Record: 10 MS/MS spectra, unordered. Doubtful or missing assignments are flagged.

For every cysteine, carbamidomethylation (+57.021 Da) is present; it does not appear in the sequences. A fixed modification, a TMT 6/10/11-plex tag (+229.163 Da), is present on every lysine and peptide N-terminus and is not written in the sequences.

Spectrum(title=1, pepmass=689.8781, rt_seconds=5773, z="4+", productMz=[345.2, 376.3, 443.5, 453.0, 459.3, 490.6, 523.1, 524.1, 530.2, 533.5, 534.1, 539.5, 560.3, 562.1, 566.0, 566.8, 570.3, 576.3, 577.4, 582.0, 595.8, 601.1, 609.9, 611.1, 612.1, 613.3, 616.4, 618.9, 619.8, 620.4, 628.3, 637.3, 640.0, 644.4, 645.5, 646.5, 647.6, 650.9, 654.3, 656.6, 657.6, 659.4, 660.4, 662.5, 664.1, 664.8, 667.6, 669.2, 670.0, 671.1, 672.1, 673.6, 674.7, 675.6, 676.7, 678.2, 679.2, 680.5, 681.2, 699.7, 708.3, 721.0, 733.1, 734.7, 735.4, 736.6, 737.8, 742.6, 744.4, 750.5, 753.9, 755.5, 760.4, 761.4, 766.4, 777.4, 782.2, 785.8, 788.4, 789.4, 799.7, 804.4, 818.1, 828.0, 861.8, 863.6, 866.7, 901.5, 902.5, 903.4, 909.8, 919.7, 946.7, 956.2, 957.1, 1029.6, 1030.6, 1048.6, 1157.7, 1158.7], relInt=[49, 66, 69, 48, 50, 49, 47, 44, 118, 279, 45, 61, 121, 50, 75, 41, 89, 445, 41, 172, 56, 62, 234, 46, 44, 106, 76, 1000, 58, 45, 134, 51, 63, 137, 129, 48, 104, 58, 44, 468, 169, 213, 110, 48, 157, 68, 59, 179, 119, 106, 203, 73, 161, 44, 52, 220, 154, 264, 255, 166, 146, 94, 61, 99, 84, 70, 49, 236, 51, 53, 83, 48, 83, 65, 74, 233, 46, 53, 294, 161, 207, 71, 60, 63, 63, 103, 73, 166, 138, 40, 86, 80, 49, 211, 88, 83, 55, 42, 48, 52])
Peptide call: KQVTESSHLEQQLEEANAVR as its M+2 isotope
Match confidence: secure
Modifications: only the fixed ones
Bonds covered: 9 of 19
From protein: Serine/threonine-protein kinase MRCK alpha (CDC42BPA, Q5VT25)
Position in protein: 501-520
Measured neutral mass: 2755.483 Da (M+2 peak)
Ions assigned: y3 345.2, y4 459.3, y5 530.2, b11+++ 576.3, b7++ 609.9, b12+++ 618.9, b13+++ 656.6, y6 659.4, y6 13C 660.4, b15+++ 742.6, y7 788.4, y7 13C 789.4, b10++ 799.7, b11++ 863.6, y8 901.5, y9 1029.6, y9 13C 1030.6, b14++ 1048.6, y10 1157.7

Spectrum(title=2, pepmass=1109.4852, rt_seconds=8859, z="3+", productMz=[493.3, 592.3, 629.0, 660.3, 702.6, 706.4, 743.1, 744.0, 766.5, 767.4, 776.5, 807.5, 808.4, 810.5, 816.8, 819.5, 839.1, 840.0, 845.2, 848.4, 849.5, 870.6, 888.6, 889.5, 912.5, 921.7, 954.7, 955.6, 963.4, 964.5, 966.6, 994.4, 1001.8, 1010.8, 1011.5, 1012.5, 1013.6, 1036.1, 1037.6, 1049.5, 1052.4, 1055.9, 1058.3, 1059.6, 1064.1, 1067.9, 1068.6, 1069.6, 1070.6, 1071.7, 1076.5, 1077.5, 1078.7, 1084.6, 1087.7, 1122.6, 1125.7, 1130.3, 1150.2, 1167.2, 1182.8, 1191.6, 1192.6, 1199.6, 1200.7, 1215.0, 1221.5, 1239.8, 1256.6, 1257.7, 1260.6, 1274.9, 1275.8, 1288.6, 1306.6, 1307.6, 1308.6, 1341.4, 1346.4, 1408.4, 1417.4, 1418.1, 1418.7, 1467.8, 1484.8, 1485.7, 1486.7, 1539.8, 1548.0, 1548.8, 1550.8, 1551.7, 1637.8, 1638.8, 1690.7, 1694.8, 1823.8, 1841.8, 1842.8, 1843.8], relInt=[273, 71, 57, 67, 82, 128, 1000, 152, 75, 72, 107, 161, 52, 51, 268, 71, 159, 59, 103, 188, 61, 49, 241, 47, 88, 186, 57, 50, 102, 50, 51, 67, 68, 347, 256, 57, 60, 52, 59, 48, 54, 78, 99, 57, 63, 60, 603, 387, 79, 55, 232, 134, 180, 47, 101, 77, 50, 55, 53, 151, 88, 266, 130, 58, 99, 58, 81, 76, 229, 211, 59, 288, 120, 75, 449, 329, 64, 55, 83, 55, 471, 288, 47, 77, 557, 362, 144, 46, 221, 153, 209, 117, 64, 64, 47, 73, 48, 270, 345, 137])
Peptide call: N(+0.98)GEEGMDIDDPFSGFPMGMGGFTNVNFGR as its M+1 isotope
Match confidence: probable
Modifications: deamidation on N1
Bonds covered: 19 of 28
From protein: DnaJ homolog subfamily B member 1 (DNAJB1, P25685)
Position in protein: 120-148
Measured neutral mass: 3325.434 Da (M+1 peak)
Ions assigned: y4 493.3, y5 592.3, y12++ 629.0, b4 660.3, y6 706.4, y14++ 743.1, y7 807.5, y7 13C 808.4, y15++ 816.8, b14-H2O++ 839.1, y16++ 845.2, b6 848.4, b6 13C 849.5, y17++ 888.6, b15-H2O++ 912.5, b15++ 921.7, b7 963.4, b7 13C 964.5, y19++ 1010.8, y9 1011.5, y9 13C 1012.5, b18++ 1064.1, y20++ 1067.9, y10 1068.6, y10 13C 1069.6, b8 1076.5, b8 13C 1077.5, y21++ 1125.7, b9 1191.6, b9 13C 1192.6, y11 1199.6, y12 1256.6, y12 13C 1257.7, b10-H2O 1288.6, b10 1306.6, b10 13C 1307.6, b25++ 1417.4, y14 1484.8, y14 13C 1485.7, b27++ 1548.0, b12 1550.8, b12 13C 1551.7, b13 1637.8, b13 13C 1638.8, b14 1694.8, b15-H2O 1823.8, b15 1841.8, b15 13C 1842.8

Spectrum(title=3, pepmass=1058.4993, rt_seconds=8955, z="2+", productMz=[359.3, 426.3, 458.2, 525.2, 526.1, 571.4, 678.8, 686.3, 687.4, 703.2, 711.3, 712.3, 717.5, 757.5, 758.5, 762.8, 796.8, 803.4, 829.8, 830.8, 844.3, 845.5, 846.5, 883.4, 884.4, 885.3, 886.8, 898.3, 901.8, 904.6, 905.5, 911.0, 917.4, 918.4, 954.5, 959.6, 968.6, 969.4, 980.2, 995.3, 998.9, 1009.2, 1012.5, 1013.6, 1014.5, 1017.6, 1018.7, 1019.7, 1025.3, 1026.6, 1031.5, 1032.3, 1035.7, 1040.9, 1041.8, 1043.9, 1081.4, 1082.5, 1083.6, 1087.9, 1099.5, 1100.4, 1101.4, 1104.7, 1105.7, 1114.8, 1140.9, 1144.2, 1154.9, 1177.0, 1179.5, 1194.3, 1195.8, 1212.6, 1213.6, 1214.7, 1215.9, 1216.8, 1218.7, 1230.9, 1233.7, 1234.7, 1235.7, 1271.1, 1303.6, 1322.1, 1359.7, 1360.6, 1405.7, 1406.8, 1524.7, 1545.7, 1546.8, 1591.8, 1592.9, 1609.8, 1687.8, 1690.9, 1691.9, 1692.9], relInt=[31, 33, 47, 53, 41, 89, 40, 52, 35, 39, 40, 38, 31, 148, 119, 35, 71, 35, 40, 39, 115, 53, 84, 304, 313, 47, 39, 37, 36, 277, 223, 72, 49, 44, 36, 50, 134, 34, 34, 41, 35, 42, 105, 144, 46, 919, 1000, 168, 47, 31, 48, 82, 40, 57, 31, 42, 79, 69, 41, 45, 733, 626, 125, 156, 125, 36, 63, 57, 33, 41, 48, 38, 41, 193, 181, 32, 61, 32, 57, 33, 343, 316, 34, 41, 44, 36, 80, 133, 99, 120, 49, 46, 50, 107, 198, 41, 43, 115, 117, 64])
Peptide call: EVIDAFISEN(+0.98)GWVEDY
Match confidence: probable
Modifications: deamidation on N10
Bonds covered: 10 of 15
From protein: E3 ubiquitin-protein ligase CHIP (STUB1, Q9UNE7)
Position in protein: 288-303
Measured neutral mass: 2114.984 Da
Ions assigned: b1 359.3, y3 426.3, y4 525.2, b3 571.4, y5 711.3, b5 757.5, y7 883.4, b6 904.6, y8 1012.5, b7 1017.6, y9-H2O 1081.4, y9 1099.5, y9 13C 1100.4, b8 1104.7, b8 13C 1105.7, y10 1212.6, y10 13C 1213.6, b9 1233.7, b9 13C 1234.7, y11 1359.7, b11 1405.7, y13 1545.7, y13 13C 1546.8, b12 1591.8, b13 1690.9, b13 13C 1691.9

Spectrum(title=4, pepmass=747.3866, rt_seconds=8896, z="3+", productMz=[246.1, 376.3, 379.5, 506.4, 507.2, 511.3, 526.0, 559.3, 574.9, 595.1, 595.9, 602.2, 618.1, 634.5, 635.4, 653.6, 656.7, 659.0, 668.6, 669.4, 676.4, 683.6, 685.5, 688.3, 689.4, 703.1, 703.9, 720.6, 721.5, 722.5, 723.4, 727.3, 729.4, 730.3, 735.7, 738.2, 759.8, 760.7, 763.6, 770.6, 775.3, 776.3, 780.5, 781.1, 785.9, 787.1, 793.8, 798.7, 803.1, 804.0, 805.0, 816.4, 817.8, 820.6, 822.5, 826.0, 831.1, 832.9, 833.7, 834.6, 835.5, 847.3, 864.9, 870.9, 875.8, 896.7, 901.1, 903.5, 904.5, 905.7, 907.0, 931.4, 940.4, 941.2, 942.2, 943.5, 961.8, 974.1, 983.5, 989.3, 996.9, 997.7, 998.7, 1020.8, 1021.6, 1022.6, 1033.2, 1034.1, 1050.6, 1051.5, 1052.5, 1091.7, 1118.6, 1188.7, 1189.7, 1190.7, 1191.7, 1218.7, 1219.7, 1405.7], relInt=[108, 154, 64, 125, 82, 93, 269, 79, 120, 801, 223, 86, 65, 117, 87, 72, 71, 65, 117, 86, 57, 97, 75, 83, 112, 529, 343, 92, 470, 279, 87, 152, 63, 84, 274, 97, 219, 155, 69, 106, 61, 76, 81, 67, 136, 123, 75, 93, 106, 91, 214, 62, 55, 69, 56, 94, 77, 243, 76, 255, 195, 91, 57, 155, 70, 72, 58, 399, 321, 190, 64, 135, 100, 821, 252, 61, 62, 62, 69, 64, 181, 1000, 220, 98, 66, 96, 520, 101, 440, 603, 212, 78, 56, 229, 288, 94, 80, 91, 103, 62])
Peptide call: DDVESQFPAWISQFLAR as its M+2 isotope
Match confidence: probable
Other contenders: DDVESQ(+0.98)FPAWISQFLAR as its M+1 isotope - outside chance
Either deamidation, or the instrument picked a heavier isotope.
Modifications: only the fixed ones
Bonds covered: 13 of 16
From protein: SUN domain-containing protein 2 (SUN2, Q9UH99)
Position in protein: 451-467
Measured neutral mass: 2239.138 Da (M+2 peak)
Ions assigned for the leading candidate: y2 246.1, y4 506.4, b3 559.3, y10++ 595.1, y5 634.5, y11++ 668.6, b4 688.3, b10++ 703.1, y6 721.5, y6 13C 722.5, b5 775.3, b12++ 803.1, y7 834.6, b6 903.5, b14++ 940.4, a7 1022.6, b7 1050.6, y9 1091.7, y10 1188.7, b9 1218.7

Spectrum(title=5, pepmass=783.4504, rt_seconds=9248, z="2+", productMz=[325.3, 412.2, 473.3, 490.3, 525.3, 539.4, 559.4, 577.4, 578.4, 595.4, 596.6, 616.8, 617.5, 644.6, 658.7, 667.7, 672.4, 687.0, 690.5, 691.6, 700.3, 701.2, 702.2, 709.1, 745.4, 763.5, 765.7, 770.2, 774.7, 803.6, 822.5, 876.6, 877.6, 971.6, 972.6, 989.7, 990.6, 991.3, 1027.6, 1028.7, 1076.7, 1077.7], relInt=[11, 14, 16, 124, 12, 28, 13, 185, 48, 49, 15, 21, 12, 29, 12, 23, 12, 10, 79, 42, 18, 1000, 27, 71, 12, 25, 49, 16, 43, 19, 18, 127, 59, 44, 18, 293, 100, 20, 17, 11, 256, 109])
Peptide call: FFAPAILSPNLF
Match confidence: probable
Modifications: only the fixed ones
Bonds covered: 5 of 11
From protein: Ras GTPase-activating protein 3 (RASA3, Q14644)
Position in protein: 486-497
Measured neutral mass: 1564.886 Da
Ions assigned: y4 490.3, y5 or b3-H2O 577.4, b3 595.4, y6 690.5, y6 13C 691.6, b5 763.5, precursor-H2O++ 774.7, b6 876.6, b6 13C 877.6, b7 989.7, b7 13C 990.6, b8 1076.7, b8 13C 1077.7

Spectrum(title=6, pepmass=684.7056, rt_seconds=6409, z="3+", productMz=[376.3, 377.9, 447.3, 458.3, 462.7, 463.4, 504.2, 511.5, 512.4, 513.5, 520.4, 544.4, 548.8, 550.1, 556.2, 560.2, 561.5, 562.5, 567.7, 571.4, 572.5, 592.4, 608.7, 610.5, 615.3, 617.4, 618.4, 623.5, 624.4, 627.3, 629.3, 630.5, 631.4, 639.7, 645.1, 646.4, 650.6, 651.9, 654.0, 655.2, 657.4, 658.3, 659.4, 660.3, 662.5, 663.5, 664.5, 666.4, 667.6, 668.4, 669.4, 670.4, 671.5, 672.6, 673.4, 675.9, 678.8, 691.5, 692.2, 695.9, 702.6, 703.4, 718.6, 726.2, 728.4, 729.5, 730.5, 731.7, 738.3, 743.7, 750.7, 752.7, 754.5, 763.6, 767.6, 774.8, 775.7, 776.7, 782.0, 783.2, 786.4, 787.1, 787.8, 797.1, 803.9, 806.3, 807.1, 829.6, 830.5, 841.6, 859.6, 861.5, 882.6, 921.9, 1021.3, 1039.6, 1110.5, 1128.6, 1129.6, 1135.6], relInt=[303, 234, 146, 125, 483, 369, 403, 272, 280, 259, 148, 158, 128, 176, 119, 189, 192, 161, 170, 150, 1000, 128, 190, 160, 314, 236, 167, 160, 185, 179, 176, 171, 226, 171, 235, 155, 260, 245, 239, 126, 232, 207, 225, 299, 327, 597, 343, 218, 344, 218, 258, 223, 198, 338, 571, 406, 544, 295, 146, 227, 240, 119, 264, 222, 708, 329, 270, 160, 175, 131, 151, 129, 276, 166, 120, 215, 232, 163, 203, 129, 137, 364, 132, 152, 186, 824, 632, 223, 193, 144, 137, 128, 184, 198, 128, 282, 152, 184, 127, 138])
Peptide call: ENAALLTAN(+0.98)GLHLSQNR
Match confidence: secure
Modifications: deamidation on N9
Bonds covered: 10 of 16
From protein: Synaptopodin (SYNPO, Q8N3V7)
Position in protein: 276-292
Measured neutral mass: 2051.095 Da
Ions assigned: y8++ 462.7, y4 504.2, y9++ 520.4, b3 544.4, b4 615.3, y5 617.4, precursor-H2O+++ 678.8, b12++ 718.6, b5 728.4, b5 13C 729.5, b6 841.6, b15++ 882.6, y9 1039.6, y10 1110.5, b9 1128.6, b9 13C 1129.6

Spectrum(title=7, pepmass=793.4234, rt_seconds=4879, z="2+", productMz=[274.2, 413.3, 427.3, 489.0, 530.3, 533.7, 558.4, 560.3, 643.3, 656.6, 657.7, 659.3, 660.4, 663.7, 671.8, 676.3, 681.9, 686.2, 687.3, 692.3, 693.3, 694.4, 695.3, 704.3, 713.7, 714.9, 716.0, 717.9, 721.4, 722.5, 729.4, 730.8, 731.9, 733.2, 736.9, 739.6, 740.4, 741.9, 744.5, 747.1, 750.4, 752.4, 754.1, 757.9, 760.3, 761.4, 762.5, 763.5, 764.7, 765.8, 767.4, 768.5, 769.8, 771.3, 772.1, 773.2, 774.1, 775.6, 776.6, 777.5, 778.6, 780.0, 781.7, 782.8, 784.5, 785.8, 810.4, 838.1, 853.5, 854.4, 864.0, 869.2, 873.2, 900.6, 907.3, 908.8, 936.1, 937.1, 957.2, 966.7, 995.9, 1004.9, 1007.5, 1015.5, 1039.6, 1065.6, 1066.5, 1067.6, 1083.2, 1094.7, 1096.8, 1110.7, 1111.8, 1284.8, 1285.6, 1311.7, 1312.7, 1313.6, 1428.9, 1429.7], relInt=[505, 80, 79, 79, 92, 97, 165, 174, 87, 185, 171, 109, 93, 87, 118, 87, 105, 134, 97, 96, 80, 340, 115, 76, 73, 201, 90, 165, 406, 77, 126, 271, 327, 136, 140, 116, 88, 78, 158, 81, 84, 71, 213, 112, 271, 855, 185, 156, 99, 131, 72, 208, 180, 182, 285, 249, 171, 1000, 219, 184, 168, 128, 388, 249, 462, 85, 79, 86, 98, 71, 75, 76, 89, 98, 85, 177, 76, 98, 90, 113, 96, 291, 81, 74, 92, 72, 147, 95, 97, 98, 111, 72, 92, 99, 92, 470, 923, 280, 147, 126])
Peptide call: AQETGHLVMDVR as its M+1 isotope
Match confidence: uncertain
Measured neutral mass: 1584.832 Da (M+1 peak)
Ions assigned: y2 274.2, b6++ 427.3, a3 530.3, b3 558.4, b4 659.3, b6 853.5, b7 966.7, b8 1065.6, y11 1284.8, y11 13C 1285.6, b10 1311.7

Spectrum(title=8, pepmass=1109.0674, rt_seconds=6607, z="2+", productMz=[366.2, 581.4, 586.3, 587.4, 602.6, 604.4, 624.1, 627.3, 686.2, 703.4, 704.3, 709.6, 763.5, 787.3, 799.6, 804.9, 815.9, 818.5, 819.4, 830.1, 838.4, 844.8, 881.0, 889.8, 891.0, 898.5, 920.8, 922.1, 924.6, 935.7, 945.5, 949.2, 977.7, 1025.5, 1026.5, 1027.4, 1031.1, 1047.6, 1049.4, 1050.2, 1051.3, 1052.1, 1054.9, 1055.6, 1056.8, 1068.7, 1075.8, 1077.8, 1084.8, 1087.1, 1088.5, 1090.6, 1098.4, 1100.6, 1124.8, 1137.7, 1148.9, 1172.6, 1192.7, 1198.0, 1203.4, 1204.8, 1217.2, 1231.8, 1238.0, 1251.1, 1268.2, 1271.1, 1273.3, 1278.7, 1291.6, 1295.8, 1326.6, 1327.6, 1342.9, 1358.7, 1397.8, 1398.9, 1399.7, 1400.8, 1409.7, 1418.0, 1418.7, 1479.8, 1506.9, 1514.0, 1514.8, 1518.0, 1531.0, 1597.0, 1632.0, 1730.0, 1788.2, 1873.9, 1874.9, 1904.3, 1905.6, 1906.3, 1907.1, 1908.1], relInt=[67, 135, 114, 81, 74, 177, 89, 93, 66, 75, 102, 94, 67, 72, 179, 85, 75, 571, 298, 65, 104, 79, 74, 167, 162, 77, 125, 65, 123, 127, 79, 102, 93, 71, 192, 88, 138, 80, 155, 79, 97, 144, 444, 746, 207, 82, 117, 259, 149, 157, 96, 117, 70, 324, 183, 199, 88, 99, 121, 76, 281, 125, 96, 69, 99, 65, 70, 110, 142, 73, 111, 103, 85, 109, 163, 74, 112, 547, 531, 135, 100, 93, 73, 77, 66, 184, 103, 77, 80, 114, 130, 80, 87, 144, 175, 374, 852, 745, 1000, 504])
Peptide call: ISSSVDATTVTSQQCVFR as its M+2 isotope
Match confidence: probable
Modifications: only the fixed ones
Bonds covered: 9 of 17
From protein: Ligand-dependent nuclear receptor-interacting factor 1 (LRIF1, Q5T3J3)
Position in protein: 510-527
Measured neutral mass: 2216.120 Da (M+2 peak)
Ions assigned: y4 581.4, b4-H2O 586.3, b4 604.4, b5 703.4, y5 709.6, b6 818.5, b6 13C 819.4, b7 889.8, y7 924.6, y8 1025.5, y9 1124.8, b11 1291.6, y11 1326.6, y12 1397.8, b13 1506.9

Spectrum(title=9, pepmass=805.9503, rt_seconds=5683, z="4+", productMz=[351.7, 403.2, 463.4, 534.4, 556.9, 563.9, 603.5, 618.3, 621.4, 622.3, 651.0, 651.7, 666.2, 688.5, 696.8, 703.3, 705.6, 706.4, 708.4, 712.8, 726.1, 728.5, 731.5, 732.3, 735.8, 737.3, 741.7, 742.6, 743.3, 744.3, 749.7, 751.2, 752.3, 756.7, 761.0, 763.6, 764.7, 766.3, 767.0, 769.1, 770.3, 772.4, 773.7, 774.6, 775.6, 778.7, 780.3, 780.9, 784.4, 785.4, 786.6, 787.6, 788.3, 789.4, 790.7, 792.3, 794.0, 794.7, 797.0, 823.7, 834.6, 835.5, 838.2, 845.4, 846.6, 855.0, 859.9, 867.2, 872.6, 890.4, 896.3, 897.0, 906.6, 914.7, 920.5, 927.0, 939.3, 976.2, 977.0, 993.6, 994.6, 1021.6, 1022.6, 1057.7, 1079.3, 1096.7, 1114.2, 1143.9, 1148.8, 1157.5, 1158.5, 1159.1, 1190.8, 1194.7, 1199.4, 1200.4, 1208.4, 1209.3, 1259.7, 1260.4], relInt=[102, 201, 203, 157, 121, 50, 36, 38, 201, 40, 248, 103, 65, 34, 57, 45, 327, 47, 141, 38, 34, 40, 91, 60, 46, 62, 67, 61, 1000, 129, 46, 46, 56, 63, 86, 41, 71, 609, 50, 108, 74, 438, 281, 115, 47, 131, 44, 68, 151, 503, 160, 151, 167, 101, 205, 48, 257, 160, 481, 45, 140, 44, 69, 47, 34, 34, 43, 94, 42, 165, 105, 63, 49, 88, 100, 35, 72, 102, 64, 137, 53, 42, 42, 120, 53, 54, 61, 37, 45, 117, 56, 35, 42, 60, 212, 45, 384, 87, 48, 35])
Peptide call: KDTCYSPKPSVYLSTPSSASK as its M+1 isotope
Match confidence: secure
Modifications: only the fixed ones
Bonds covered: 11 of 20
From protein: CD2-associated protein (CD2AP, Q9Y5K6)
Position in protein: 537-557
Measured neutral mass: 3219.772 Da (M+1 peak)
Ions assigned: b2++ 351.7, y2 463.4, y3 534.4, y4 621.4, y4 13C 622.3, b12+++ 705.6, y5 708.4, y12++ 728.5, b13+++ 743.3, b14+++ 772.4, b18+++ 896.3, y7 906.6, b11++ 976.2, y8 993.6, y8 13C 994.6, b12++ 1057.7, b13++ 1114.2, b15-H2O++ 1199.4, b15++ 1208.4, y19++ 1259.7

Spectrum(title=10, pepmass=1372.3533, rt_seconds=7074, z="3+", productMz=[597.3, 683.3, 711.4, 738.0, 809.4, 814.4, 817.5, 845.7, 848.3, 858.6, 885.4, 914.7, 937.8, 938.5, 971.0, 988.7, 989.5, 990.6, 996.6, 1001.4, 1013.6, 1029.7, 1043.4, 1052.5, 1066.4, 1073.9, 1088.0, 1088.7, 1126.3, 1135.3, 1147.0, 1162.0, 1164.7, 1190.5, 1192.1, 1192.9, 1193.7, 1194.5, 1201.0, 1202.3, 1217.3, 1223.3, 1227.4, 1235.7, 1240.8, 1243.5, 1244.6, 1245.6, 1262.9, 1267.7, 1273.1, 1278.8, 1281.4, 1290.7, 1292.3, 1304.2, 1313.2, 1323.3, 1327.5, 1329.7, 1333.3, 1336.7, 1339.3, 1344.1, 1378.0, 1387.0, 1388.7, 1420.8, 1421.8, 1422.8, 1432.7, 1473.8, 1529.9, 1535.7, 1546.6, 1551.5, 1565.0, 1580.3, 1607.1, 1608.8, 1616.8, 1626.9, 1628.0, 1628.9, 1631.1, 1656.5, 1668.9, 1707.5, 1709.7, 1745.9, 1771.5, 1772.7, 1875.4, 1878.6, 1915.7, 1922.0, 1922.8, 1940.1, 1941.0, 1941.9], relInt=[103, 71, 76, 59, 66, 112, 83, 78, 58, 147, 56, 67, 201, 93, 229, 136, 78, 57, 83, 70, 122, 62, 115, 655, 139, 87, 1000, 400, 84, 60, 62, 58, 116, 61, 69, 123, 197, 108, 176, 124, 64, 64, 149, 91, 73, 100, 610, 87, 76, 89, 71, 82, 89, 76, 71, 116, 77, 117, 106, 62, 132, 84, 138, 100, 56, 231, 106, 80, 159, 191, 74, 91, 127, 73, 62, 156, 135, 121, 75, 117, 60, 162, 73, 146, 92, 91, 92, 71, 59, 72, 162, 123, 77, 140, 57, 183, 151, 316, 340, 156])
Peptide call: EKEPSYPMPVQ(+0.98)ETQAPESPGENSEQALQTLSPR as its M+1 isotope
Match confidence: favoured
Other contenders: EKEPSYPMPVQETQ(+0.98)APESPGENSEQALQTLSPR as its M+1 isotope - outside chance
From protein: Mitochondrial antiviral-signaling protein (MAVS, Q7Z434)
Position in protein: 135-167
Measured neutral mass: 4114.038 Da (M+1 peak)
Ions assigned for the leading candidate: y6-H2O 683.3, y7 814.4, a3 817.5, b3 845.7, y8 885.4, b13++ 988.7, y9-NH3 996.6, y9 1013.6, b5 1029.7, b14++ 1052.5, b15++ 1088.0, a6 1164.7, b17-H2O++ 1192.1, b17++ 1201.0, b18-H2O++ 1235.7, b18++ 1244.6, b8 1420.8, y14 1529.9, b24++ 1551.5, y15-H2O 1608.8, b10 1616.8, y15 1626.9, y15 13C 1628.0, b27++ 1707.5, b11 1745.9, b28++ 1771.5, y32++ or b30++ 1878.6, b31++ or y18-H2O 1922.0, y18 1940.1, y18 13C 1941.0

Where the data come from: The material is from Homo sapiens. On-bead tryptic digestion of proximity-labeled proteins, TMT 11-plex labeling, high-pH reversed-phase fractionation into eight fractions; nanoLC C18 50 cm, Orbitrap Fusion with multinotch SPS-MS3 quantitation. Enzyme used for proteolysis: trypsin. Acquisition details: instrument Orbitrap Fusion, fragmentation CID. MS2 resolution: low (0.5 m/z tolerance).